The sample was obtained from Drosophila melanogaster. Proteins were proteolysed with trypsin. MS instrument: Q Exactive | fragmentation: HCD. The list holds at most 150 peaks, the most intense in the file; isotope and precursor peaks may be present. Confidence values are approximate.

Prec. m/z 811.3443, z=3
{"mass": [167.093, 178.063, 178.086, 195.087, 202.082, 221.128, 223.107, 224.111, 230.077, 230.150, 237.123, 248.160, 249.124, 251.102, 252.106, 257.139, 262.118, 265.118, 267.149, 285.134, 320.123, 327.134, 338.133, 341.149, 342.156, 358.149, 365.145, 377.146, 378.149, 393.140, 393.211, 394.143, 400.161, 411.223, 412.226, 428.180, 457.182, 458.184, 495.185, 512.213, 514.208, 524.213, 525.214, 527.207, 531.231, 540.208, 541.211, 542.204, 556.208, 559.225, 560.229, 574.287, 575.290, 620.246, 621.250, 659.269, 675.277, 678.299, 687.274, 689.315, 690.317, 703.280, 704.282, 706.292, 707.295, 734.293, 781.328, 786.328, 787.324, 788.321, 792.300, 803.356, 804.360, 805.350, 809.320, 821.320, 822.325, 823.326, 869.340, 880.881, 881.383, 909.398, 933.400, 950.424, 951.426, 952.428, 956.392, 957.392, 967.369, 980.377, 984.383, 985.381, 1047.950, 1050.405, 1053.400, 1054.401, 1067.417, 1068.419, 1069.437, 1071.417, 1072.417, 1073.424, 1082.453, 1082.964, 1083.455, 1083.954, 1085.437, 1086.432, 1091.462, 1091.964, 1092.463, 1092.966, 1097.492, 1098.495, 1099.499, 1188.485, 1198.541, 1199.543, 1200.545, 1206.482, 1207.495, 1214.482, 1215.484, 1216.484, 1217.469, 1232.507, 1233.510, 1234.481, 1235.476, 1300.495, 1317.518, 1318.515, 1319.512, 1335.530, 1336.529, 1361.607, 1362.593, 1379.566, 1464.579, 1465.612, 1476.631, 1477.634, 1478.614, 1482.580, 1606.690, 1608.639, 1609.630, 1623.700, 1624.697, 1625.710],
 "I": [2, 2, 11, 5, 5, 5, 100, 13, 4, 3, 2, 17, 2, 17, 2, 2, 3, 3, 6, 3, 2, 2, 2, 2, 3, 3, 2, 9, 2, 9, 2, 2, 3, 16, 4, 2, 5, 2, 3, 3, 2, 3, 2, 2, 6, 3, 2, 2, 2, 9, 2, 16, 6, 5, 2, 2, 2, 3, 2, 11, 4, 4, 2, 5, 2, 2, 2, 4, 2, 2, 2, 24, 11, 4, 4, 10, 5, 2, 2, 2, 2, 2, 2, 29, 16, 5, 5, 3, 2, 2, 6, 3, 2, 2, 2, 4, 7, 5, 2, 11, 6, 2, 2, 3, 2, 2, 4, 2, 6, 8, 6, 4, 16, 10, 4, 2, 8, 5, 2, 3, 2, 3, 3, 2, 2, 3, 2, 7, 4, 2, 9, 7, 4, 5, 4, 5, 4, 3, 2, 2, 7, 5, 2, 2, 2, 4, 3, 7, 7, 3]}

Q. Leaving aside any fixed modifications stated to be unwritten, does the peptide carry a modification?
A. No reportable modification.

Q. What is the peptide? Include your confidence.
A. SYSNYGHFDYTFFNDYYTK
ID confidence: 0.99

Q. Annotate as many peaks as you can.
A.
int GH-CO 167.09
int GH 195.09
int SN 202.08
int TF-CO 221.13
a2 223.11
a2 isotope 224.11
int ND 230.08
y2-H2O 230.15
int YT-CO 237.12
y2 248.16
int TF 249.12
b2 251.10
b2 isotope 252.11
int HF-CO 257.14
int FN 262.12
int YT 265.12
int HF 285.13
b3-H2O 320.12
int YY 327.13
b3 338.13
int GHF 342.16
int YGH 358.15
int YSN 365.15
int FND 377.15
int FND isotope 378.15
int NDY 393.14
y3-H2O 393.21
int NDY isotope 394.14
int HFD 400.16
y3 411.22
y3 isotope 412.23
int YYT 428.18
int GHFD 457.18
int GHFD isotope 458.18
int FFND 524.21
int FFND isotope 525.21
b9-H2O++ 527.21
int FNDY 540.21
int FNDY isotope 541.21
y4 574.29
y4 isotope 575.29
y5 689.32
y5 isotope 690.32
a7 781.33
y6-NH3 786.33
b7-NH3 792.30
y6 803.36
y6 isotope 804.36
b7 809.32
y13++ 880.88
y13++ isotope 881.38
y14++ 909.40
y7-NH3 933.40
y7 950.42
y7 isotope 951.43
y7 2nd isotope 952.43
b8 956.39
b8 isotope 957.39
y16++ 1047.95
b9-H2O 1053.40
b9 1071.42
b9 isotope 1072.42
b9 2nd isotope 1073.42
y17-H2O++ 1082.45
y17-H2O++ isotope 1082.96
y17++ 1091.46
y17++ isotope 1091.96
y17++ 2nd isotope 1092.46
y17++ 3rd isotope 1092.97
y8 1097.49
y8 isotope 1098.50
y8 2nd isotope 1099.50
y9 1198.54
y9 isotope 1199.54
y9 2nd isotope 1200.55
a10 1206.48
a10 isotope 1207.50
b10 1234.48
b10 isotope 1235.48
b11-H2O 1317.52
b11-H2O isotope 1318.52
b11-H2O 2nd isotope 1319.51
b11 1335.53
b11 isotope 1336.53
y10 1361.61
b12-H2O 1464.58
y11 1476.63
y11 isotope 1477.63
y12 1623.70
y12 isotope 1624.70
y12 2nd isotope 1625.71